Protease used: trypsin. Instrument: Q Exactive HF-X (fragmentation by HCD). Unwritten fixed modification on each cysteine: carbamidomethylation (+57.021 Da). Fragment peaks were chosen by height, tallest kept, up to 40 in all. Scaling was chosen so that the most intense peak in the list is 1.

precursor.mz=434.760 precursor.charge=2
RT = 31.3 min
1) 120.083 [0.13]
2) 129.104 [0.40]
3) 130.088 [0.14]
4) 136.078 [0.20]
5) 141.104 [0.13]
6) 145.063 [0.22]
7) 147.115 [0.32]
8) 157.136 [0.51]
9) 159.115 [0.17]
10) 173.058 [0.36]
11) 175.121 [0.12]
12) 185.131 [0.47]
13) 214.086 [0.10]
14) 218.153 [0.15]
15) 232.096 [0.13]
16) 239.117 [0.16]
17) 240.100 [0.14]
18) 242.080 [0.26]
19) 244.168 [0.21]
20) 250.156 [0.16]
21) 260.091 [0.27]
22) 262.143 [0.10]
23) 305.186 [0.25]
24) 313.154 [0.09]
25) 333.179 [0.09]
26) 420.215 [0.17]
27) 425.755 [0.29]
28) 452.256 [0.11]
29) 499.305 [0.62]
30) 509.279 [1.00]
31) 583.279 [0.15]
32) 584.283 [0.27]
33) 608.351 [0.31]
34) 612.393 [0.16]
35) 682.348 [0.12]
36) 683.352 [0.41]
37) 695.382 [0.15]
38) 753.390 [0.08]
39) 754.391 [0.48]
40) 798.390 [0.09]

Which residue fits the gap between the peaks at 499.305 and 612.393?
They sit 113.088 apart, and that matches leucine or isoleucine (L/I) (residue mass 113.084).

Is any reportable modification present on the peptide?
None.

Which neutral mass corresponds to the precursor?
867.505 Da, the result of (m/z minus 1.00728) times 2.

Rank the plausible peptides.
QQIPLNR
Estimated probability: 0.90
Alternatives: none in contention

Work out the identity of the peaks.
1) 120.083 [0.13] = n/a
2) 129.104 [0.40] = n/a
3) 130.088 [0.14] = n/a
4) 136.078 [0.20] = n/a
5) 141.104 [0.13] = n/a
6) 145.063 [0.22] = n/a
7) 147.115 [0.32] = n/a
8) 157.136 [0.51] = n/a
9) 159.115 [0.17] = n/a
10) 173.058 [0.36] = n/a
11) 175.121 [0.12] = y1
12) 185.131 [0.47] = n/a
13) 214.086 [0.10] = n/a
14) 218.153 [0.15] = n/a
15) 232.096 [0.13] = n/a
16) 239.117 [0.16] = b2-H2O
17) 240.100 [0.14] = b2-NH3
18) 242.080 [0.26] = n/a
19) 244.168 [0.21] = n/a
20) 250.156 [0.16] = y4(2+)
21) 260.091 [0.27] = n/a
22) 262.143 [0.10] = n/a
23) 305.186 [0.25] = n/a
24) 313.154 [0.09] = n/a
25) 333.179 [0.09] = n/a
26) 420.215 [0.17] = n/a
27) 425.755 [0.29] = parent-H2O(2+)
28) 452.256 [0.11] = n/a
29) 499.305 [0.62] = y4
30) 509.279 [1.00] = n/a
31) 583.279 [0.15] = n/a
32) 584.283 [0.27] = n/a
33) 608.351 [0.31] = n/a
34) 612.393 [0.16] = y5
35) 682.348 [0.12] = n/a
36) 683.352 [0.41] = n/a
37) 695.382 [0.15] = n/a
38) 753.390 [0.08] = n/a
39) 754.391 [0.48] = n/a
40) 798.390 [0.09] = n/a

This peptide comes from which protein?
3-oxoacyl-[acyl-carrier-protein] reductase (fabG, A0AAW8RB06, Carnobacterium divergens), residues 204 to 210.

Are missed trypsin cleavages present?
No.